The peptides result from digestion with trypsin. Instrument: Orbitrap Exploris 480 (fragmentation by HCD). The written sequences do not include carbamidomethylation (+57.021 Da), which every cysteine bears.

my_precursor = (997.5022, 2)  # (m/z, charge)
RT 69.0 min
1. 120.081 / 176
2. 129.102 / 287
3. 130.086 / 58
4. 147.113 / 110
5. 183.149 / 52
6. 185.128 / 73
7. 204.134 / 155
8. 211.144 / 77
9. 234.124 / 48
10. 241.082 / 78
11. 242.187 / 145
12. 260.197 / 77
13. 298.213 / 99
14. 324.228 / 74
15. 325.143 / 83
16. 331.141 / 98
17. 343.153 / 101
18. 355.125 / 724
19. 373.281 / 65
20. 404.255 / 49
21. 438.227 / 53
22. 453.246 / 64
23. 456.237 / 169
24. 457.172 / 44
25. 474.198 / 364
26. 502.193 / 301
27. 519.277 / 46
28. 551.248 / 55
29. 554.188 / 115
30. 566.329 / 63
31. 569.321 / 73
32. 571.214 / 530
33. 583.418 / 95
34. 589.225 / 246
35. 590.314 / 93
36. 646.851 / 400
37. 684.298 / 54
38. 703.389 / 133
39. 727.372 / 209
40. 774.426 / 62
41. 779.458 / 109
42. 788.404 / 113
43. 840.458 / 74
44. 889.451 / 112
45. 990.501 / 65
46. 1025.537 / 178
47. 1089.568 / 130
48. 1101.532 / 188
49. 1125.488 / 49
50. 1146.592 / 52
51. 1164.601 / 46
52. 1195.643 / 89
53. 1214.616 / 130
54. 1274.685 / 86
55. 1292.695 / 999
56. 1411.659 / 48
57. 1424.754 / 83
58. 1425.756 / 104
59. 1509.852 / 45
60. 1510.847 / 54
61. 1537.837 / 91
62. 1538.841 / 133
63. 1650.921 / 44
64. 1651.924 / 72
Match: (pyro)-QENFSLPGLGQIHADTVGK
Reliability: 99%
Cleavages seen: 14 of 18 | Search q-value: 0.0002 | Residues the ladder does not order: Q1-E2, G8-L9, G10-Q11, T16-V17
Ion assignments:
1. 120.081 / 176 = F immonium
2. 129.102 / 287 = y1-H2O
3. 130.086 / 58 = y1-NH3
4. 147.113 / 110 = y1
5. 183.149 / 52 = LP-CO internal
6. 185.128 / 73 = ?
7. 204.134 / 155 = y2
8. 211.144 / 77 = LP internal
9. 234.124 / 48 = ?
10. 241.082 / 78 = b2
11. 242.187 / 145 = ?
12. 260.197 / 77 = ?
13. 298.213 / 99 = ?
14. 324.228 / 74 = ?
15. 325.143 / 83 = ?
16. 331.141 / 98 = ?
17. 343.153 / 101 = ?
18. 355.125 / 724 = b3
19. 373.281 / 65 = ?
20. 404.255 / 49 = y4
21. 438.227 / 53 = ?
22. 453.246 / 64 = PGLGQ internal
23. 456.237 / 169 = ?
24. 457.172 / 44 = ?
25. 474.198 / 364 = a4
26. 502.193 / 301 = b4
27. 519.277 / 46 = y5
28. 551.248 / 55 = ?
29. 554.188 / 115 = ?
30. 566.329 / 63 = PGLGQI internal
31. 569.321 / 73 = ?
32. 571.214 / 530 = b5-H2O
33. 583.418 / 95 = ?
34. 589.225 / 246 = b5
35. 590.314 / 93 = y6
36. 646.851 / 400 = y13 2+
37. 684.298 / 54 = b6-H2O
38. 703.389 / 133 = y14 2+
39. 727.372 / 209 = y7
40. 774.426 / 62 = ?
41. 779.458 / 109 = ?
42. 788.404 / 113 = ?
43. 840.458 / 74 = y8
44. 889.451 / 112 = ?
45. 990.501 / 65 = ?
46. 1025.537 / 178 = y10
47. 1089.568 / 130 = ?
48. 1101.532 / 188 = ?
49. 1125.488 / 49 = ?
50. 1146.592 / 52 = ?
51. 1164.601 / 46 = ?
52. 1195.643 / 89 = y12
53. 1214.616 / 130 = ?
54. 1274.685 / 86 = y13-H2O
55. 1292.695 / 999 = y13
56. 1411.659 / 48 = ?
57. 1424.754 / 83 = ?
58. 1425.756 / 104 = ?
59. 1509.852 / 45 = ?
60. 1510.847 / 54 = ?
61. 1537.837 / 91 = ?
62. 1538.841 / 133 = ?
63. 1650.921 / 44 = ?
64. 1651.924 / 72 = ?